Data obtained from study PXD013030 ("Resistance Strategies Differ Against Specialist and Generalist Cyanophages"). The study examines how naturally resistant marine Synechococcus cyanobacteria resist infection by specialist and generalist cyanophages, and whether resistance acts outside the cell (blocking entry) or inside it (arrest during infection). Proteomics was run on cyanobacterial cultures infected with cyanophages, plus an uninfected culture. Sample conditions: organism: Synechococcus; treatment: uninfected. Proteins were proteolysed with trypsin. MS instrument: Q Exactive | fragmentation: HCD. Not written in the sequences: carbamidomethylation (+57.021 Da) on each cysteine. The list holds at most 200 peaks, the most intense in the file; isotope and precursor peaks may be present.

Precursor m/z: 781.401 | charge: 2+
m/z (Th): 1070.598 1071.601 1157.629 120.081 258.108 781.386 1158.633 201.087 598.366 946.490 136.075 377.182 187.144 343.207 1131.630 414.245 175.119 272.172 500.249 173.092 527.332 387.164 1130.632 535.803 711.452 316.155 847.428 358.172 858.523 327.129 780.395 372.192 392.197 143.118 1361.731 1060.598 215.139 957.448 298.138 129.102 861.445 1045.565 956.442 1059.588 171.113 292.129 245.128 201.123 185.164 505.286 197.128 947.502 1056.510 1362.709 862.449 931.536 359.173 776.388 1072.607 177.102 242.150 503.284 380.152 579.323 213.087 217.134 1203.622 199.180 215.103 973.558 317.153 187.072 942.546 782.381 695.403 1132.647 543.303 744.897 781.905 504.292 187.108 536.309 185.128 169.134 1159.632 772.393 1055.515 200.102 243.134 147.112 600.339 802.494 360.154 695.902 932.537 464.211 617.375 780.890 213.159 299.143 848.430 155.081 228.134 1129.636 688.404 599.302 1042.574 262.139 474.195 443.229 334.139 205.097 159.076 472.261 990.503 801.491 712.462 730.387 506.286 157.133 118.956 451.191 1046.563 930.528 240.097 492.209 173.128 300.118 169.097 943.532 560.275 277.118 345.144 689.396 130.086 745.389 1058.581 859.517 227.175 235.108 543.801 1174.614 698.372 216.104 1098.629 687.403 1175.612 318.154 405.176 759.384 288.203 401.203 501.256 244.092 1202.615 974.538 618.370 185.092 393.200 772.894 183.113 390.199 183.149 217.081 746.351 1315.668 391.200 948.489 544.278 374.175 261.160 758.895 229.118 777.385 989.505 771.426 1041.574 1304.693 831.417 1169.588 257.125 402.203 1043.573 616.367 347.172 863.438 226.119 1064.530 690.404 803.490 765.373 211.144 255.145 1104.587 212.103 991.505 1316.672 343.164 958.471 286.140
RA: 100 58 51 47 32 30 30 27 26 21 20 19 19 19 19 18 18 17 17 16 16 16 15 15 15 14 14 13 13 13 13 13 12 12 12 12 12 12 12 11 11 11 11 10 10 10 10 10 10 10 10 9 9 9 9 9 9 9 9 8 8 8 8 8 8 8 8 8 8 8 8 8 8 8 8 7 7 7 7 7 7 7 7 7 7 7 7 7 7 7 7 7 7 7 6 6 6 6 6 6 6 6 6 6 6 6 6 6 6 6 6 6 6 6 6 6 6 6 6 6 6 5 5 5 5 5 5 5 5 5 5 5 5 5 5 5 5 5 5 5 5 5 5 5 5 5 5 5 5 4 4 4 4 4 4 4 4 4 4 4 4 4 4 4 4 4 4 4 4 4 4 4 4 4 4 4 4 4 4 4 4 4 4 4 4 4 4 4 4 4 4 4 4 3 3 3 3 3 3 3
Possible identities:
* AEGFSPDFLALAAPR	99%
Modified residues: none
Formula: C72H108N18O21
Calculated monoisotopic mass: 1560.7936 Da
Backbone bonds with an ion: 12 of 14
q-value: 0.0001
Stretches of unproven order: A1-E2, P6-D7
Assignments:
1070.598	y10
1071.601	y10 isotope
1157.629	y11
120.081	imm(F)
258.108	b3
1158.633	y11 isotope
201.087	b2
598.366	y6
377.182	a4
343.207	y3
414.245	y4
175.119	y1
272.172	y2
173.092	a2
527.332	y5
387.164	b4-H2O
535.803	y10^2+
711.452	y7
858.523	y8
1361.731	y13
292.129	internal GFS
1072.607	y10 2nd isotope
177.102	internal GF-CO
579.323	y11^2+
213.087	internal PD
187.072	internal EG
536.309	y10^2+ isotope
185.128	internal LA
1159.632	y11 2nd isotope
772.393	parent-H2O^2+
360.154	internal PDF
464.211	a5
474.195	b5-H2O
334.139	internal EGF
205.097	internal GF
159.076	internal EG-CO
712.462	y7 isotope
157.133	internal LA-CO
240.097	b3-H2O
492.209	b5
300.118	internal SPD
169.097	internal AP
235.108	internal FS
405.176	b4
185.092	internal SP
772.894	parent-H2O^2+ isotope
544.278	internal PDFLA
261.160	internal FL
1304.693	y12
255.145	y2-NH3